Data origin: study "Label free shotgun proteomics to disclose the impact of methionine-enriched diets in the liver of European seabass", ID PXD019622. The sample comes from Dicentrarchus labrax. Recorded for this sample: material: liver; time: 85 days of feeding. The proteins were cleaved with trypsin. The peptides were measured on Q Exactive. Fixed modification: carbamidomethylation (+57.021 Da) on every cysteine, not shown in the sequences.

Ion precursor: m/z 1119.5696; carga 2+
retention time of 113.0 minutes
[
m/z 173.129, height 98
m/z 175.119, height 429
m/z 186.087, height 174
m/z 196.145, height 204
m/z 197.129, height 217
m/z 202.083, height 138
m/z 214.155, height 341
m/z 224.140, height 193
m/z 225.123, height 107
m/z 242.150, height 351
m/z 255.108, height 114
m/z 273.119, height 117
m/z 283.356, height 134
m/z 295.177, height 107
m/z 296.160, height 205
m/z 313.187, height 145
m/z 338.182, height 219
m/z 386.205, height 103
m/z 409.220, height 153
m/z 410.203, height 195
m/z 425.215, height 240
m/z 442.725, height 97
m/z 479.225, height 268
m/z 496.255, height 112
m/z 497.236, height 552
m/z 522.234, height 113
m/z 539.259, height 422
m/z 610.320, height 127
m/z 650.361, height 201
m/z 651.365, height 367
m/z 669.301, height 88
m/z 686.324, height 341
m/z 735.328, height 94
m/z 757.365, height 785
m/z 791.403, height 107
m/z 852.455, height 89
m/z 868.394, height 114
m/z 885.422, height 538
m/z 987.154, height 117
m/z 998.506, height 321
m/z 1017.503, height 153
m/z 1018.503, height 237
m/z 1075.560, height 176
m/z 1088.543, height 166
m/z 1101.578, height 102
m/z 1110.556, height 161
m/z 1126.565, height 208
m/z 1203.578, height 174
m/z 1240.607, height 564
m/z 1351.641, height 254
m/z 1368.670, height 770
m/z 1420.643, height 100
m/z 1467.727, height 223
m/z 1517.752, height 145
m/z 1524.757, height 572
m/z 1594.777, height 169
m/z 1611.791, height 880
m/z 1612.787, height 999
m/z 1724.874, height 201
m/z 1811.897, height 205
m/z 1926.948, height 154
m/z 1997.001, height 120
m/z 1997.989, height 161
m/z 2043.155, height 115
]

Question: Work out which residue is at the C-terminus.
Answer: Arginine [R].

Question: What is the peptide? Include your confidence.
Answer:
* QLANSLSGVQNQLQAFNSYR: firm, 99%

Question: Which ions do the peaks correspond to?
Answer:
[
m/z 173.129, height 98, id ?
m/z 175.119, height 429, id y1
m/z 186.087, height 174, id internal AN
m/z 196.145, height 204, id ?
m/z 197.129, height 217, id ?
m/z 202.083, height 138, id internal NS
m/z 214.155, height 341, id a2
m/z 224.140, height 193, id b2-H2O
m/z 225.123, height 107, id b2-NH3
m/z 242.150, height 351, id b2
m/z 255.108, height 114, id internal ANS-H2O
m/z 273.119, height 117, id internal ANS
m/z 283.356, height 134, id ?
m/z 295.177, height 107, id b3-H2O
m/z 296.160, height 205, id b3-NH3
m/z 313.187, height 145, id b3
m/z 338.182, height 219, id y2
m/z 386.205, height 103, id internal LANS
m/z 409.220, height 153, id b4-H2O
m/z 410.203, height 195, id b4-NH3
m/z 425.215, height 240, id y3
m/z 442.725, height 97, id ?
m/z 479.225, height 268, id ?
m/z 496.255, height 112, id b5-H2O
m/z 497.236, height 552, id b5-NH3
m/z 522.234, height 113, id y4-NH3
m/z 539.259, height 422, id y4
m/z 610.320, height 127, id b6-NH3
m/z 650.361, height 201, id ?
m/z 651.365, height 367, id ?
m/z 669.301, height 88, id y5-NH3
m/z 686.324, height 341, id y5
m/z 735.328, height 94, id ?
m/z 757.365, height 785, id y6
m/z 791.403, height 107, id ?
m/z 852.455, height 89, id b9-H2O
m/z 868.394, height 114, id y7-NH3
m/z 885.422, height 538, id y7
m/z 987.154, height 117, id ?
m/z 998.506, height 321, id y8
m/z 1017.503, height 153, id ?
m/z 1018.503, height 237, id ?
m/z 1075.560, height 176, id ?
m/z 1088.543, height 166, id ?
m/z 1101.578, height 102, id ?
m/z 1110.556, height 161, id p-H2O²⁺
m/z 1126.565, height 208, id y9
m/z 1203.578, height 174, id ?
m/z 1240.607, height 564, id ?
m/z 1351.641, height 254, id y11-NH3
m/z 1368.670, height 770, id y11
m/z 1420.643, height 100, id ?
m/z 1467.727, height 223, id y12
m/z 1517.752, height 145, id ?
m/z 1524.757, height 572, id y13
m/z 1594.777, height 169, id ?
m/z 1611.791, height 880, id y14
m/z 1612.787, height 999, id y14 13C
m/z 1724.874, height 201, id y15
m/z 1811.897, height 205, id y16
m/z 1926.948, height 154, id ?
m/z 1997.001, height 120, id y18
m/z 1997.989, height 161, id y18 13C
m/z 2043.155, height 115, id ?
]